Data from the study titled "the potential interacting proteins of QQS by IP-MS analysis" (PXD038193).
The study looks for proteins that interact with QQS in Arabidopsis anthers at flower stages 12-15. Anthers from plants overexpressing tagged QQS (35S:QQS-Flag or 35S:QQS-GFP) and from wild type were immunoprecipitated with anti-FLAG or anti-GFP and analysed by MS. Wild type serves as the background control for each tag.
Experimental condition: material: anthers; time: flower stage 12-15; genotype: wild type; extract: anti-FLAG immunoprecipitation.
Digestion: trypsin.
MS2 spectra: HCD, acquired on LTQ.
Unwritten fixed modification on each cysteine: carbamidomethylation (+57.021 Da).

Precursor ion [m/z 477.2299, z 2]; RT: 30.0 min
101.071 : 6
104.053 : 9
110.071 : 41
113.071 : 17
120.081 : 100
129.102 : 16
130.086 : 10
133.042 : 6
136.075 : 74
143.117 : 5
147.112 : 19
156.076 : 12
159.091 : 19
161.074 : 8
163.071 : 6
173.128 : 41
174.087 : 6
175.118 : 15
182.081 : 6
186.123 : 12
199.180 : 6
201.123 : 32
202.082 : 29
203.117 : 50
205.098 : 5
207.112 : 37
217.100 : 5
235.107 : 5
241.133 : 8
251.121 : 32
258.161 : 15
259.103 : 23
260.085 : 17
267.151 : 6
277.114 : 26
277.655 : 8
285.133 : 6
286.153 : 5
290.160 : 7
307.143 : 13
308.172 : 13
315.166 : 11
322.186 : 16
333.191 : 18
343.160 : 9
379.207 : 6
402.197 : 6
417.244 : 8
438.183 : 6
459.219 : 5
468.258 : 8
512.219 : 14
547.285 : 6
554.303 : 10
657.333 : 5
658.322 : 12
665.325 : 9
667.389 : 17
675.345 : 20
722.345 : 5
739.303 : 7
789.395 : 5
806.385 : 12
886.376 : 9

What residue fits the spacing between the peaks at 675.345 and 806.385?
Gap 131.040: methionine (M), residue mass 131.040.

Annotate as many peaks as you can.
imm. Q at 101.071 | imm. M at 104.053 | imm. F at 120.081 | y1-H2O+ at 129.102 | y1-NH3+ at 130.086 | y1+ at 147.112 | imm. W at 159.091 | a2+ at 251.121 | y2+ at 333.191 | QDV internal at 343.160 | y4+ at 547.285 | y5-H2O+ at 657.333 | y5-NH3+ at 658.322 | y5+ at 675.345 | y6+ at 806.385

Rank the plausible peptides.
FMQDVWK 0.99

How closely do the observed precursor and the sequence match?
We calculate m/z 477.2311, so the error is -2.5 ppm.